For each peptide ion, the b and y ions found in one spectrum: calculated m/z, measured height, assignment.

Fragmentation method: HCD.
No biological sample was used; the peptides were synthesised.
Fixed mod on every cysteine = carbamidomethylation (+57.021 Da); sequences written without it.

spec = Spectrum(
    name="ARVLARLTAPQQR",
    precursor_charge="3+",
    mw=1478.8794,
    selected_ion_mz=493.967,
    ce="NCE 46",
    peak_list=[(175.119,999,"y1"),(228.146,110,"b2"),(264.648,60,"y4++"),(303.178,70,"y2"),(327.214,30,"b3"),(334.222,100,"b6++"),(431.236,60,"y3"),(440.298,140,"b4"),(441.288,160,"b8++"),(476.806,170,"b9++"),(511.335,110,"b5"),(520.802,40,"y9++"),(528.289,300,"y4"),(577.344,90,"y10++"),(589.362,50,"b11++"),(599.326,130,"y5"),(626.878,80,"y11++"),(653.391,30,"b12++"),(700.374,120,"y6"),(813.458,70,"y7")]
)

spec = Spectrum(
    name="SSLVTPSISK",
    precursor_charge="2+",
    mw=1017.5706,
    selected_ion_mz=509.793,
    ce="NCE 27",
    peak_list=[(147.113,10,"y1"),(175.071,150,"b2"),(234.145,50,"y2"),(288.155,260,"b3"),(316.684,20,"y6++"),(347.229,20,"y3"),(387.224,100,"b4"),(422.761,60,"y8++"),(434.261,20,"y4"),(488.271,40,"b5"),(531.314,390,"y5"),(632.361,999,"y6"),(731.430,749,"y7"),(844.514,240,"y8"),(931.546,20,"y9")]
)

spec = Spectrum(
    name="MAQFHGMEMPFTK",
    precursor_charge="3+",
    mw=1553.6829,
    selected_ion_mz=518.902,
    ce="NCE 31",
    peak_list=[(147.113,290,"y1"),(203.085,170,"b2"),(246.644,60,"y4++"),(248.160,340,"y2"),(331.143,20,"b3"),(395.229,60,"y3"),(466.691,40,"b8++"),(492.282,529,"y4"),(539.246,400,"y9++"),(612.781,200,"y10++"),(615.271,220,"b5"),(623.322,170,"y5"),(672.292,60,"b6"),(676.810,120,"y11++"),(712.328,999,"y12++"),(752.365,130,"y6"),(883.405,70,"y7"),(932.375,240,"b8"),(940.427,490,"y8"),(1063.416,50,"b9"),(1077.486,170,"y9"),(1224.554,60,"y10")]
)